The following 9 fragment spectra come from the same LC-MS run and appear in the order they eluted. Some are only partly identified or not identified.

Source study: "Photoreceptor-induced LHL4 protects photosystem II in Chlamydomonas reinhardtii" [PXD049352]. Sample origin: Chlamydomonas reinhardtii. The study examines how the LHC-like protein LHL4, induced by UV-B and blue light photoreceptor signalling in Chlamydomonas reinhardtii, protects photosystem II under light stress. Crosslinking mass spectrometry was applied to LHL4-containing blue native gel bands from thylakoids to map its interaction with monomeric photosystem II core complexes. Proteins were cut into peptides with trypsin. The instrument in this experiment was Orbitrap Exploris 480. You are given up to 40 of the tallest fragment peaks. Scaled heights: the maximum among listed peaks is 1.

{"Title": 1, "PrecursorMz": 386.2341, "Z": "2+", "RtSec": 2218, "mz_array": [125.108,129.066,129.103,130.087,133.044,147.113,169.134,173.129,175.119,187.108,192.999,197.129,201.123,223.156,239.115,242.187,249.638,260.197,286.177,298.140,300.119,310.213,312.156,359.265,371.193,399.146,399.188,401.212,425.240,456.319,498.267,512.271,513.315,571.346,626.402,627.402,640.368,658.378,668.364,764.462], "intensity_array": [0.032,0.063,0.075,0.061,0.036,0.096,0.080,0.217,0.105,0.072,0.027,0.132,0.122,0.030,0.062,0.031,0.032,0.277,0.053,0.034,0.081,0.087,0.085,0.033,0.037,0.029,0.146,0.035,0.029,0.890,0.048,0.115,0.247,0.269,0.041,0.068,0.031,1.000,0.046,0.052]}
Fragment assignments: 147.11 is y1+ +K | 260.20 is y2+ +L | 571.35 is y5+ +VPD | 286.18 is y5++ | 658.38 is y6+ +S | 201.12 is b2+ +LS | 512.27 is b5+ +VPD | 129.10 is y1-H2O+ | 130.09 is y1-NH3+ | 242.19 is y2-H2O+ | 640.37 is y6-H2O+ | 173.13 is a2+ | 169.13 is int. VP-CO | 187.11 is int. SV | 197.13 is int. VP | 312.16 is int. VPD | 399.19 is int. SVPD | 425.24 is int. VPDL
Putative peptide: LSVPDLK 0.55

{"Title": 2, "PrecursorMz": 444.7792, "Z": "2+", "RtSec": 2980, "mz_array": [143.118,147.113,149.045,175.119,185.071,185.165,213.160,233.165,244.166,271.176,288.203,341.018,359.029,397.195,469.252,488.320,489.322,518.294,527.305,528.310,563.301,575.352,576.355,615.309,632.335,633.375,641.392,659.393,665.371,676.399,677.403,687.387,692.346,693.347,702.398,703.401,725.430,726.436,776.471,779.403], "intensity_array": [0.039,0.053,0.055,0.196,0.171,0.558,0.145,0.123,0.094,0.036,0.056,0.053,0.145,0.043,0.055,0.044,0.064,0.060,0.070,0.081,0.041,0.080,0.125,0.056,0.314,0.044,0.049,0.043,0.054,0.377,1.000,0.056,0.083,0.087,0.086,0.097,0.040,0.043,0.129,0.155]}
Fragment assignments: none
Putative peptide: unidentified

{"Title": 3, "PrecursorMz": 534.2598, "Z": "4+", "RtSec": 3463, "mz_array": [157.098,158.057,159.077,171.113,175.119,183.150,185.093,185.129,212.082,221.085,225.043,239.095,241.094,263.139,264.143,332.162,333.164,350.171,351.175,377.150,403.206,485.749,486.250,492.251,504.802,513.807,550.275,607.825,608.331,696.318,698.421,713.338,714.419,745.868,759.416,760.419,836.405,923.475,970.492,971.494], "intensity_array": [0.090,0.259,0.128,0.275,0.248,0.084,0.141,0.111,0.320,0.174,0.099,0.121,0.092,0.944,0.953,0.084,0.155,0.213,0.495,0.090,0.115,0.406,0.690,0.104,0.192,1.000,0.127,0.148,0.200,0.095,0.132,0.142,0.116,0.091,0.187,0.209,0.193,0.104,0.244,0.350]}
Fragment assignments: none
Putative peptide: no reliable match

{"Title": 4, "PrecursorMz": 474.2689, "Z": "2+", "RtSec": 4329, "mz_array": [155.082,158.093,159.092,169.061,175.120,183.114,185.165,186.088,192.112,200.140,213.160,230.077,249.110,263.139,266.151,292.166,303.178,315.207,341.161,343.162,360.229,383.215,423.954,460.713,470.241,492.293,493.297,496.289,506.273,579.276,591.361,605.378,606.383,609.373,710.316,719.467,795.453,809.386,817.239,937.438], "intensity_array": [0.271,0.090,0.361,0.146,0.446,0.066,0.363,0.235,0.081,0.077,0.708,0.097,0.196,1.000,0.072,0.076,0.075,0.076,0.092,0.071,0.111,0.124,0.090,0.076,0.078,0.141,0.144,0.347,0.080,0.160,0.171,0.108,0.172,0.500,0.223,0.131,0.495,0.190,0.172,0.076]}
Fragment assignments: 175.12 is y1+ +R | 492.29 is y4+ +FAV | 605.38 is y5+ +L | 230.08 is b2+ +ND | 343.16 is b3+ +L | 158.09 is y1-NH3+
Putative peptide: NDLLFAVR 0.70

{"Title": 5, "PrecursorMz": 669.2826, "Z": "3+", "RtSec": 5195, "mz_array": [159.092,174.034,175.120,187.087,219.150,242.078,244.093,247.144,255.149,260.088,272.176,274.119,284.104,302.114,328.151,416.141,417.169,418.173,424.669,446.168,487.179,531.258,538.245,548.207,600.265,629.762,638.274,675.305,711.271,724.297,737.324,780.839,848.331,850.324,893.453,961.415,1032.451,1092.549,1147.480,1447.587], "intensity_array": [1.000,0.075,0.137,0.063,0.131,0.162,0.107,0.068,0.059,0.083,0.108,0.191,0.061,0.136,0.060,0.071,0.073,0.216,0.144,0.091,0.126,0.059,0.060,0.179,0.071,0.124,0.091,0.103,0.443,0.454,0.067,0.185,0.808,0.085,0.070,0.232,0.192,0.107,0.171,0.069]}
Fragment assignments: 175.12 is y1+ +R | 1032.45 is y9+ | 1147.48 is y10+ +D | 1447.59 is y13+ +GQD | 724.30 is y13++
Putative peptide: M[Oxidation]VAGSPGQDDDAPQANTC[Carbamidomethyl]R 0.50

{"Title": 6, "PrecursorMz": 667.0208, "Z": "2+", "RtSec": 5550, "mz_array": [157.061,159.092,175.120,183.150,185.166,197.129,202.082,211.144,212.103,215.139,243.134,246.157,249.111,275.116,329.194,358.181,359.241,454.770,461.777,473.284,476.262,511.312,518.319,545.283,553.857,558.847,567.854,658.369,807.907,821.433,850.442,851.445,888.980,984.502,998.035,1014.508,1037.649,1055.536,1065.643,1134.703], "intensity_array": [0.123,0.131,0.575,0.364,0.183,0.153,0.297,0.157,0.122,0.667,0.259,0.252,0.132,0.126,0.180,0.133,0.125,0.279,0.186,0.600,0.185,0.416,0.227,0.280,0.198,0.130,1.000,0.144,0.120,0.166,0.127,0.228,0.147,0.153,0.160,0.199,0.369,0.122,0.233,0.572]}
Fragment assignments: none
Putative peptide: none found

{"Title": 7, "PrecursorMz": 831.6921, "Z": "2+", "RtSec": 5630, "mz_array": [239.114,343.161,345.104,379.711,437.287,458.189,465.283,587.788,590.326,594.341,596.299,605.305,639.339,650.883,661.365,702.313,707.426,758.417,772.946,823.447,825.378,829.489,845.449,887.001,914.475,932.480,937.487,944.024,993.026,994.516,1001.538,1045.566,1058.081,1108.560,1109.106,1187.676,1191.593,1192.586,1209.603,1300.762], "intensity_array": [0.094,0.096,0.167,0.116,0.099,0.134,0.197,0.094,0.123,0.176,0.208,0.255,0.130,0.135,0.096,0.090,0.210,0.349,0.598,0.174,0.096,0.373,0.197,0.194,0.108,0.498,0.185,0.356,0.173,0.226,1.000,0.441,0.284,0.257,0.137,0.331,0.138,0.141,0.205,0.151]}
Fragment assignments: none
Putative peptide: no reliable match

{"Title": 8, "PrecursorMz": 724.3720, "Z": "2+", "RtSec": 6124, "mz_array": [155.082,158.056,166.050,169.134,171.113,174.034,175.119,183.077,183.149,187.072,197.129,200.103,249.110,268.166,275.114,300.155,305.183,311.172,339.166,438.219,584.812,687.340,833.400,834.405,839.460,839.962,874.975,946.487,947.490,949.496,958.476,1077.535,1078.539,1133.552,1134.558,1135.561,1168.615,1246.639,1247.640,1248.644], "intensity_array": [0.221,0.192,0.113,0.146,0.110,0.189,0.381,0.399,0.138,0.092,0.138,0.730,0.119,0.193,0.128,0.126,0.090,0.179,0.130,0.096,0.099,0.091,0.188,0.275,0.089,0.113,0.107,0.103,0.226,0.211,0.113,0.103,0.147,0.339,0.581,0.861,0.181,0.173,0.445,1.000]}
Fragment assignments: none
Putative peptide: unknown

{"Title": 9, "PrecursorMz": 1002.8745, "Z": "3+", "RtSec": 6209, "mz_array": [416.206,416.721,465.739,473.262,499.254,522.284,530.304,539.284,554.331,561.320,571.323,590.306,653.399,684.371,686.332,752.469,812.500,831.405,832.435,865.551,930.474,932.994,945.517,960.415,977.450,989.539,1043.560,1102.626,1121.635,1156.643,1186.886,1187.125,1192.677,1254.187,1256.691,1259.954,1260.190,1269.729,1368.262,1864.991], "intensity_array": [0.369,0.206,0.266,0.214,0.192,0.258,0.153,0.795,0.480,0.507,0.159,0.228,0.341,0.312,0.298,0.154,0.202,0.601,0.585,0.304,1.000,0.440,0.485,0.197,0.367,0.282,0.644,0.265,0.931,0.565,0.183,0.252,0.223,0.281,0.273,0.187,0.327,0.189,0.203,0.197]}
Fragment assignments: none
Putative peptide: none found